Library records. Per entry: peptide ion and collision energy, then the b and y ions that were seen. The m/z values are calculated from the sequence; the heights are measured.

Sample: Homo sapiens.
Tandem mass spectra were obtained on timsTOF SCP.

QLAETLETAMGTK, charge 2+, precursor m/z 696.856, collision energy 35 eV
  248.1605	70 (y2+)
  305.1819	45 (y3+)
  313.1870	85 (b3+)
  436.2224	63 (y4+)
  442.2296	100 (b4+)
  507.2596	67 (y5+)
  543.2773	75 (b5+)
  608.3073	92 (y6+)
  737.3498	47 (y7+)
  785.4040	60 (b7+)
  850.4339	69 (y8+)
  886.4517	48 (b8+)
  951.4816	45 (y9+)
  1080.5242	60 (y10+)
  1151.5613	54 (y11+)

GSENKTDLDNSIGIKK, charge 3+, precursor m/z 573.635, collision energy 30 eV
  275.2078	66 (y2+)
  388.1463	38 (b4+)
  423.2036	36 (b8++)
  437.7533	57 (y8++)
  445.3133	100 (y4+)
  480.7171	45 (b9++)
  494.2953	64 (y9++)
  516.2413	44 (b5+)
  537.7385	16 (b10++)
  551.8088	5 (y10++)
  558.3973	62 (y5+)
  581.2546	49 (b11++)
  602.3326	10 (y11++)
  617.2889	40 (b6+)
  645.4294	50 (y6+)
  666.3801	35 (y12++)
  723.4016	57 (y13++)
  732.3159	60 (b7+)
  759.4723	45 (y7+)
  786.8969	45 (b15++)
  787.9229	45 (y14++)
  845.4000	34 (b8+)
  874.4993	32 (y8+)
  960.4269	27 (b9+)
  987.5833	46 (y9+)
  1074.4698	16 (b10+)
  1102.6102	9 (y10+)
  1161.5018	27 (b11+)
  1203.6580	20 (y11+)

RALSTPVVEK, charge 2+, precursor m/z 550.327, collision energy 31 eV
  276.1554	69 (y2+)
  375.2238	100 (y3+)
  529.3093	44 (b5+)
  571.3450	58 (y5+)
  672.3926	71 (y6+)
  725.4305	57 (b7+)
  759.4247	52 (y7+)
  824.4988	100 (b8+)
  953.5414	69 (b9+)